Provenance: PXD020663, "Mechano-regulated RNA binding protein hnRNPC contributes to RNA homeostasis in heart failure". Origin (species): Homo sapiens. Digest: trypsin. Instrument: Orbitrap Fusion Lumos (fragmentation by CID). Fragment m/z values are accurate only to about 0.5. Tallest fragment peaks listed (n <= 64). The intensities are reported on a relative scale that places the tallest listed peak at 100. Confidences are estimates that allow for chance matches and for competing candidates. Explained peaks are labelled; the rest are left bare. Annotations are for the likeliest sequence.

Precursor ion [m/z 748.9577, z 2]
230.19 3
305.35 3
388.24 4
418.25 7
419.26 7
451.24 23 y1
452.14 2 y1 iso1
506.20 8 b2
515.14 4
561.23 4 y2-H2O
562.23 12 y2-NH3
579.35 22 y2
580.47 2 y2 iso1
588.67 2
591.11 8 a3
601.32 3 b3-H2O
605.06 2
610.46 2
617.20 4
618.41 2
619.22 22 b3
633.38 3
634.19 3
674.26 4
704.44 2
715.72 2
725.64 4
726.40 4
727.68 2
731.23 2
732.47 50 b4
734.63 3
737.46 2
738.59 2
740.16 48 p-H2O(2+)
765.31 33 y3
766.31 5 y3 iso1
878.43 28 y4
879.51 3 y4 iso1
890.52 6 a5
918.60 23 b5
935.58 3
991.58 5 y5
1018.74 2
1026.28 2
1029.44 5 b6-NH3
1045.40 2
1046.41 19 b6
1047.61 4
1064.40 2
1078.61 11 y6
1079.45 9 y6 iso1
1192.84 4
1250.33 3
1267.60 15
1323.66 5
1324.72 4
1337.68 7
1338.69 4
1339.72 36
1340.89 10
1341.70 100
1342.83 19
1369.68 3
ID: (tmtpro)-NSILWQK(tmtpro) (0.99)
PTMs: a TMTpro tag on the N-terminus and a TMTpro tag on K7
Molecular formula: C57[13C]14H115N13[15N]4O17
Calculated mass: 1495.9008 Da
Intensity explained: 54%
Bonds covered: 6 of 6
Protein: Titin (TTN, Q8WZ42)
Organism: Homo sapiens
Stretches of unproven order: none